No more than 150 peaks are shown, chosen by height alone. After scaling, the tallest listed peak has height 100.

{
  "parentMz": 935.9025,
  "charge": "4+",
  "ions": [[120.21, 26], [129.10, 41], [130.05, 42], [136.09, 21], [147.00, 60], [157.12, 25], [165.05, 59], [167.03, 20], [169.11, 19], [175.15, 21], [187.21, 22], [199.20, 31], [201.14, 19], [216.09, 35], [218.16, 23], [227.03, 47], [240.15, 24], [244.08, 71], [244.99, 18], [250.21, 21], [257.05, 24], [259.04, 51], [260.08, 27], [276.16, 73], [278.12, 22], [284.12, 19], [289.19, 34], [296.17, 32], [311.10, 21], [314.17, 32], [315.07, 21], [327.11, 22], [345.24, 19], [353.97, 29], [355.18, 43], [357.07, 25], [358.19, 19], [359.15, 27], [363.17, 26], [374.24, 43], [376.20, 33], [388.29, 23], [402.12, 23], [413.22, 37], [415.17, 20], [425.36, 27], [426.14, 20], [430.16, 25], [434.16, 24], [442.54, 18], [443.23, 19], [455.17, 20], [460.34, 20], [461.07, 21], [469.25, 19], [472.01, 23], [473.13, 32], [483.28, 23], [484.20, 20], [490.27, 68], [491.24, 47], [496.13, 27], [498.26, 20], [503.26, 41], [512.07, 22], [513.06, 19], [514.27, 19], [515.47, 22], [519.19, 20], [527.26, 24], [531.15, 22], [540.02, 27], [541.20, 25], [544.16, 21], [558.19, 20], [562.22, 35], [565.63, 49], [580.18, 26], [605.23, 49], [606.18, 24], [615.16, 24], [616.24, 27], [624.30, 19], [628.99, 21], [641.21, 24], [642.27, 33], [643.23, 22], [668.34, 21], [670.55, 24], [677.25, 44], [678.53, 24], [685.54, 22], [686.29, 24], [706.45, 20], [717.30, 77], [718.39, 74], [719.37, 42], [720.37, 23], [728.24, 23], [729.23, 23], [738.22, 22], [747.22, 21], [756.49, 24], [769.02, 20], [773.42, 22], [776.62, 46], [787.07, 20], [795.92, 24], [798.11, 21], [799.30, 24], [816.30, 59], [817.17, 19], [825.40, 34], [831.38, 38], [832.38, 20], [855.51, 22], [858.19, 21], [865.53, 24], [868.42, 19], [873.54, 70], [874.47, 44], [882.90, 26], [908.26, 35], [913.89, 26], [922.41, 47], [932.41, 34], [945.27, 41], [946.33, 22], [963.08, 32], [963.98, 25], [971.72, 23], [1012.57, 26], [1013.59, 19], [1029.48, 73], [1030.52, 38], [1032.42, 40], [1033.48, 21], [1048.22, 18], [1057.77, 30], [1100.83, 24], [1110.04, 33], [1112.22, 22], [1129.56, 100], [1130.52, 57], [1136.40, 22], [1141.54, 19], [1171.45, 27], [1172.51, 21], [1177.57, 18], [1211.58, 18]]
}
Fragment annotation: y1 +K (147.00) | y2 +A (218.16) | y3 +A (289.19) | y4 +S (376.20) | y5 +N (490.27) | y6 +D (605.23) | y7 +L (718.39) | y8 +L (831.38) | y9 +T (932.41) | y10 +P (1029.48) | b2 +FQ (276.16) | b3 +S (363.17) | b5 +QA (562.22) | b6 +D (677.25) | y1-H2O (129.10) | y2-NH3 (201.14) | y4-NH3 (359.15) | y6 isotope (606.18) | y7 isotope (719.37) | y8 isotope (832.38) | y10 isotope (1030.52)
Call: FQSQADQDQQASGLQS[Phospho]PPS[Phospho]RDLS[Phospho]PTLLDNSAAK
Confidence: 0.55
Next best: FQSQADQDQQAS[Phospho]GLQS[Phospho]PPSRDLS[Phospho]PTLLDNSAAK (0.20); FQSQADQDQQAS[Phospho]GLQSPPS[Phospho]RDLS[Phospho]PTLLDNSAAK (0.15); FQSQADQDQQAS[Phospho]GLQS[Phospho]PPS[Phospho]RDLSPTLLDNSAAK (0.05)
The site of the modification is ambiguous.

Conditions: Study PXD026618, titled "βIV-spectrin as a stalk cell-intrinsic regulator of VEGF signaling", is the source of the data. Sample species: Mus musculus. Sample conditions: material: endothelial cells; extract: phosphopeptide enrichment, TiO2. The data come from Orbitrap Fusion Lumos. The fragment scans are low resolution (about ±0.5 m/z).